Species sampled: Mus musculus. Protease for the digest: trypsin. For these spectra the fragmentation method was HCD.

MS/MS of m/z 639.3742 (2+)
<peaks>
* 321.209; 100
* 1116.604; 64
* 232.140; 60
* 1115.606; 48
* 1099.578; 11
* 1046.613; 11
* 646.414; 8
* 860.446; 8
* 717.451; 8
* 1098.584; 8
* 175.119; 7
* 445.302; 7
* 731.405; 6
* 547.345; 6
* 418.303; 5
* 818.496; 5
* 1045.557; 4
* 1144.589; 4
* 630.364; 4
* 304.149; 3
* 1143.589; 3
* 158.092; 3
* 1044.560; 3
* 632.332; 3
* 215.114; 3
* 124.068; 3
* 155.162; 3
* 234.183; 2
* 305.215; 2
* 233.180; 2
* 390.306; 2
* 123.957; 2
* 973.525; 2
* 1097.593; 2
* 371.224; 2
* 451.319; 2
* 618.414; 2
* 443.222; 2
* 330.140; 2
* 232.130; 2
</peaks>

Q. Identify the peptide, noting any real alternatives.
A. (tmtpro)-IEVATLDGR (0.99)

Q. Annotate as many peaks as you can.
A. y2 at 232.14; b7 at 1046.61; b3 at 646.41; y8 at 860.45; b4 at 717.45; y1 at 175.12; y7 at 731.41; b2 at 547.35; b1 at 418.30; b5 at 818.50; p-H2O²⁺ at 630.36; y1-NH3 at 158.09; y6 at 632.33; y2-NH3 at 215.11; cleaved tag at 305.22; a1 at 390.31; a3 at 618.41; y4-NH3 at 443.22; y3-NH3 at 330.14

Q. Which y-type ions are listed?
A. y1, y2, y6, y7 and y8.

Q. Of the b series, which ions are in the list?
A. b1, b2, b3, b4, b5 and b7.

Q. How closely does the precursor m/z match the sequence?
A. Calculated m/z: 639.3729; error: +2.1 ppm.